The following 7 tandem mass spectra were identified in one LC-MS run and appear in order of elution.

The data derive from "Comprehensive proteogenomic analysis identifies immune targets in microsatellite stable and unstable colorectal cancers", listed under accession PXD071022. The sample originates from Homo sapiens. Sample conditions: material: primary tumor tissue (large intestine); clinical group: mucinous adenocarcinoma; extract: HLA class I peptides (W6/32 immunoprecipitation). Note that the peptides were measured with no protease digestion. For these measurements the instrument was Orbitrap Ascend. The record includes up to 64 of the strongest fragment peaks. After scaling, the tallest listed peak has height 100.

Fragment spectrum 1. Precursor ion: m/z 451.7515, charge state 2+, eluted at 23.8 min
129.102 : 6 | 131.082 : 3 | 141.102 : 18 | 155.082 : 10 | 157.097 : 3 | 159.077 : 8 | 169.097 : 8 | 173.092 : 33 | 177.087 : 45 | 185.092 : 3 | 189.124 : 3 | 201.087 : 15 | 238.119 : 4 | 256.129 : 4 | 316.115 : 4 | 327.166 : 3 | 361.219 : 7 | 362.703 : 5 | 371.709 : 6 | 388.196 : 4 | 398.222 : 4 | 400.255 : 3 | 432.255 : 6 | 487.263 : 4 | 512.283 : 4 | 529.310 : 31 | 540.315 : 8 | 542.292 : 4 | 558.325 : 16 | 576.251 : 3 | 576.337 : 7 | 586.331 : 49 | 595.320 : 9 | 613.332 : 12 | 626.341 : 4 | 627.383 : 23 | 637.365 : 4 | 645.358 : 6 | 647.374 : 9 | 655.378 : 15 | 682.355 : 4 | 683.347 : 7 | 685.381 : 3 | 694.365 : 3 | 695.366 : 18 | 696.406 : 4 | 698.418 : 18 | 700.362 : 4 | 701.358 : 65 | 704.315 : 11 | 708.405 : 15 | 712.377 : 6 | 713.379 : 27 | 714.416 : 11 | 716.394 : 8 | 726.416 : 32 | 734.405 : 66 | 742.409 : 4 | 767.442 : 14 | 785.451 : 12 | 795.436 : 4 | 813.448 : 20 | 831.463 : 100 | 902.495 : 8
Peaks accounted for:
- 141.102: a(2)
- 157.097: PS-CO internal
- 159.077: y(2)-H2O
- 169.097: b(2)
- 177.087: y(2)
- 185.092: PS internal
- 238.119: b(3)-H2O
- 256.129: b(3)
- 327.166: b(4)
- 398.222: b(9)-H2O++
- 400.255: KGTI internal
- 512.283: b(6)
- 542.292: PSAKGT internal
- 558.325: y(6)-H2O
- 576.337: y(6)
- 595.320: b(7)-H2O
- 613.332: b(7)
- 647.374: y(7)
- 698.418: a(8)
- 708.405: b(8)-H2O
- 716.394: y(8)-H2O
- 726.416: b(8)
- 734.405: y(8)
- 785.451: a(9)
- 795.436: b(9)-H2O
- 813.448: b(9)
- 831.463: y(9)
- 902.495: precursor
Matches:
#1 APSAKGTISA: near certain
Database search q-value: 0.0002
Looks chimeric with: AEDGPASRV/2 at m/z 451.22, with b(2) 201.087, b(3) 316.115, y(3) 361.219, y(4) 432.255, y(5) 529.310, y(6) 586.331, y(7) 701.358

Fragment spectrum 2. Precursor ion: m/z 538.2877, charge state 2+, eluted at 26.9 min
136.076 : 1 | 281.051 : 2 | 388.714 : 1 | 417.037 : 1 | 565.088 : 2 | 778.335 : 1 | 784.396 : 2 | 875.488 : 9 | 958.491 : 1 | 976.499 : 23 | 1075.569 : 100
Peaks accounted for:
- 875.488: y(7)
- 958.491: b(8)
- 1075.569: precursor
Matches:
#1 AEQRVMSRV: very likely
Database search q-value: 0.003

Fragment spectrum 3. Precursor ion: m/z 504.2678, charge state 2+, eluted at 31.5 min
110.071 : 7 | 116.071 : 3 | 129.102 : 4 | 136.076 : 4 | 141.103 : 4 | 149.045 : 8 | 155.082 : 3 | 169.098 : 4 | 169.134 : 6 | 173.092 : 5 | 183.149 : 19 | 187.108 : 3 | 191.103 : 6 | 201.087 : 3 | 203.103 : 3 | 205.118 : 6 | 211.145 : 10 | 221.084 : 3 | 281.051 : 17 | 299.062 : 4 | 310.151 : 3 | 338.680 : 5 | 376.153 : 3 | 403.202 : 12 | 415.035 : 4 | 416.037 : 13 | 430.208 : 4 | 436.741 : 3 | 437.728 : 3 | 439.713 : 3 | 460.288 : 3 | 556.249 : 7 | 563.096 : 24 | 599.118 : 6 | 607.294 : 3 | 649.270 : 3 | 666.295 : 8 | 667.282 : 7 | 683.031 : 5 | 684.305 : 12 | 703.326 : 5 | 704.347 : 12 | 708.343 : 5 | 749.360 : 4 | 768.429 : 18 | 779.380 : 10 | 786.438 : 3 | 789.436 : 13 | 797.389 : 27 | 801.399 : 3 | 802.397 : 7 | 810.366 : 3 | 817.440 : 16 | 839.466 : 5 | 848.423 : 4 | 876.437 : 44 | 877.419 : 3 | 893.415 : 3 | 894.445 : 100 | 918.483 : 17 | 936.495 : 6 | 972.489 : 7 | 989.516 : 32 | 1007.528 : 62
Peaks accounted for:
- 110.071: imm(H)
- 173.092: y(2)-H2O
- 183.149: a(2)
- 191.103: y(2)
- 211.145: b(2)
- 310.151: y(3)-H2O
- 556.249: y(5)
- 666.295: y(6)-H2O
- 667.282: y(6)-NH3
- 684.305: y(6)
- 704.347: PLQNNH internal
- 779.380: y(7)-H2O
- 789.436: a(7)
- 797.389: y(7)
- 817.440: b(7)
- 876.437: y(8)-H2O
- 877.419: y(8)-NH3
- 894.445: y(8)
- 918.483: b(8)
- 1007.528: precursor
Matches:
#1 LPLQNNHTA: near certain
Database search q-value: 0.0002

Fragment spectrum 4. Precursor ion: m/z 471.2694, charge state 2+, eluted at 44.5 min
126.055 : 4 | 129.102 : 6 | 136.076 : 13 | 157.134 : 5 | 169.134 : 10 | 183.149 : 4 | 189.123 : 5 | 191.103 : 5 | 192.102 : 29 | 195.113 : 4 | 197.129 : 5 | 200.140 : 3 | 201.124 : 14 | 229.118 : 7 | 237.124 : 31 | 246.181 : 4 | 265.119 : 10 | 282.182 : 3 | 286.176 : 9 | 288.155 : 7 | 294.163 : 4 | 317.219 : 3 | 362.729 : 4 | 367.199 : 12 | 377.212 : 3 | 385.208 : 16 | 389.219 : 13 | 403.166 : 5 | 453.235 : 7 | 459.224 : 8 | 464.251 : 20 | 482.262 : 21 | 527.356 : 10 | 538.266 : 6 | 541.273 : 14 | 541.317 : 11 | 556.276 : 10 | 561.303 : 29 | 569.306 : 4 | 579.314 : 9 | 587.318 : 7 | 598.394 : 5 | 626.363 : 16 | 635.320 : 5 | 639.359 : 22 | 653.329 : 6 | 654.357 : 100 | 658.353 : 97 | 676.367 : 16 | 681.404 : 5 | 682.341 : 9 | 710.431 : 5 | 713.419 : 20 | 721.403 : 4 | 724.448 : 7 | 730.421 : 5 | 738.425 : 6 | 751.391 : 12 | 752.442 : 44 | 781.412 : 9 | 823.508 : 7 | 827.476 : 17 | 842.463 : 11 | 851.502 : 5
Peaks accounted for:
- 201.124: a(2)
- 229.118: b(2)
- 246.181: y(2)
- 317.219: y(3)
- 527.356: y(5)
- 598.394: y(6)
- 713.419: y(7)
- 842.463: y(8)
Matches:
#1 VEDAPIAKV: very likely
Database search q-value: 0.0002
Looks chimeric with: YTPPPPPTA/2 at m/z 470.74, with y(2) 191.103, b(2) 265.119, y(3) 288.155, y(4) 385.208, b(4) 459.224, y(5) 482.262, b(5) 556.276, y(6) 579.314, b(6) 653.329, y(7) 676.367

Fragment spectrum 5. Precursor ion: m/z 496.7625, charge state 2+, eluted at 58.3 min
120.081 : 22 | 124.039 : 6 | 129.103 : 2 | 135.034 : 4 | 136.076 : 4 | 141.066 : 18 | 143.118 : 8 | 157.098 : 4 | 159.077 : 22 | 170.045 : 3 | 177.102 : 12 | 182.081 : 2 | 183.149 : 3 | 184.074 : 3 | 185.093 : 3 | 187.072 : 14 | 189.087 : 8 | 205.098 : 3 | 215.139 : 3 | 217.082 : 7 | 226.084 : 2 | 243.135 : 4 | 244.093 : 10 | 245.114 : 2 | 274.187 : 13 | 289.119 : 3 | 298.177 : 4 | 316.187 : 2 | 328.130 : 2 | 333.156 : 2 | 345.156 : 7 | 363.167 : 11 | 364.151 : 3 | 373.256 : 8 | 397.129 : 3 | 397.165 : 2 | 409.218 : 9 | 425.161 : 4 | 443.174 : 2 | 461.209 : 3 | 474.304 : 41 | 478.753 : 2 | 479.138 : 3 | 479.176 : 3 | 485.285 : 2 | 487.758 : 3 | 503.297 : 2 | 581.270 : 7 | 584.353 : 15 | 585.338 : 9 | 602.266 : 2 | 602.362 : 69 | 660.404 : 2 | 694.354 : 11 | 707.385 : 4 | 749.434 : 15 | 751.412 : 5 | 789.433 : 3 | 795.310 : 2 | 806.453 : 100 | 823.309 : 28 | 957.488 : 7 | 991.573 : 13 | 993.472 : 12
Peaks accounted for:
- 120.081: imm(F)
- 159.077: a(2)
- 177.102: GF-CO internal
- 187.072: b(2)
- 205.098: GF internal
- 226.084: b(3)-H2O
- 244.093: b(3)
- 274.187: y(2)
- 333.156: GFQ internal
- 373.256: y(3)
- 474.304: y(4)
- 485.285: QTVR internal
- 487.758: precursor-H2O++
- 584.353: y(5)-H2O
- 585.338: y(5)-NH3
- 602.362: y(5)
- 749.434: y(6)
- 789.433: y(7)-NH3
- 806.453: y(7)
Matches:
#1 GEGFQTVRV: near certain
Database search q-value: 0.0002

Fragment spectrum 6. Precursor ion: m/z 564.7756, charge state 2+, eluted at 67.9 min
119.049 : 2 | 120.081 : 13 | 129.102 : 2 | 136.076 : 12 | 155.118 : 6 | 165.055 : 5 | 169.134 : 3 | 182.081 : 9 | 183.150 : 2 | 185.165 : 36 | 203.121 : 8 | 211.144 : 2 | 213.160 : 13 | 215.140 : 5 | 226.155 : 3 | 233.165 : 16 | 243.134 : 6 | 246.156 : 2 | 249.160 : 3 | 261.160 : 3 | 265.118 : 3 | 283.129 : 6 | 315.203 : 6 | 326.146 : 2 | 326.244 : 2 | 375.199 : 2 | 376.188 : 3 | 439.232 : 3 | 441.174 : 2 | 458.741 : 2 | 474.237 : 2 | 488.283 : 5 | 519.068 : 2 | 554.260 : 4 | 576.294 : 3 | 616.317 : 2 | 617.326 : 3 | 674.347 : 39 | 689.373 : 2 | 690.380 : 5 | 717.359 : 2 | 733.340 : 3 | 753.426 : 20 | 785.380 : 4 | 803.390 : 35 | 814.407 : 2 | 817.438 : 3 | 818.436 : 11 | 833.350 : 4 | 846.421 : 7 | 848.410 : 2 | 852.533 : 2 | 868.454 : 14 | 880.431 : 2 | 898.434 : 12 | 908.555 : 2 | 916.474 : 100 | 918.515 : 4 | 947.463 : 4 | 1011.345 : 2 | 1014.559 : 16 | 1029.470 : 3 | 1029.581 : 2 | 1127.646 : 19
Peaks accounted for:
- 136.076: imm(Y)
- 182.081: y(1)
- 203.121: a(2)
- 265.118: y(2)-H2O
- 283.129: y(2)
- 474.237: b(4)
- 733.340: b(6)
- 846.421: b(7)
- 880.431: y(7)-H2O
- 898.434: y(7)
- 947.463: b(8)
- 1029.470: y(8)
Matches:
#1 VMDKMQLTY: very likely
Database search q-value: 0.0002
Looks chimeric with: FLDPNNIPKA/2 at m/z 564.81, with b(2) 261.160, y(3) 315.203, b(3) 376.188, y(7) 753.426, b(7) 814.407, y(8) 868.454

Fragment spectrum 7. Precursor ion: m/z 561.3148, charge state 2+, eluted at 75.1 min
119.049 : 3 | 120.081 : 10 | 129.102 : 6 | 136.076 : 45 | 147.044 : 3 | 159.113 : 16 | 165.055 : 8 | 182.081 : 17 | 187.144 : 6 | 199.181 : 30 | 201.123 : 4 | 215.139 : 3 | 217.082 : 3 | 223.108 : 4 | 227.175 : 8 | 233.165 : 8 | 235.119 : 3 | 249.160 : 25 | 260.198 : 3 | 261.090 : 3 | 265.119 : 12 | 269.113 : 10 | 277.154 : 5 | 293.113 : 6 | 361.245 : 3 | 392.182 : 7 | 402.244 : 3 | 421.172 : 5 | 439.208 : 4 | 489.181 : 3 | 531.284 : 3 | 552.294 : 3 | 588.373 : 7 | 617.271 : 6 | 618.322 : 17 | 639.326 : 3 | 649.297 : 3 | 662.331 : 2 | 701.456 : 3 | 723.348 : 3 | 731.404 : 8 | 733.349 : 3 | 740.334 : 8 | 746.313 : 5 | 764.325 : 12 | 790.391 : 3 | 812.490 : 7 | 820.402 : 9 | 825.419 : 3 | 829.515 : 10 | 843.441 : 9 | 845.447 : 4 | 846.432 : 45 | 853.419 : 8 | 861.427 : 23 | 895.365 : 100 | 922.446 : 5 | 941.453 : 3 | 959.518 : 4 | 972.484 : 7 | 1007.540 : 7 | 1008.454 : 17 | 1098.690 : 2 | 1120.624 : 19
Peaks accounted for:
- 136.076: imm(Y)
- 260.198: y(2)
- 265.119: a(2)
- 293.113: b(2)
- 361.245: y(3)
- 421.172: b(3)
- 588.373: y(5)
- 701.456: y(6)
- 812.490: y(7)-NH3
- 829.515: y(7)
Matches:
#1 YEQILNTKL: near certain
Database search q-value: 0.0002
Looks chimeric with: YLDLSENRL/2 at m/z 561.79, with b(2) 277.154, b(3) 392.182, y(3) 402.244, y(5) 618.322, y(6) 731.404, y(7) 846.432, y(8) 959.518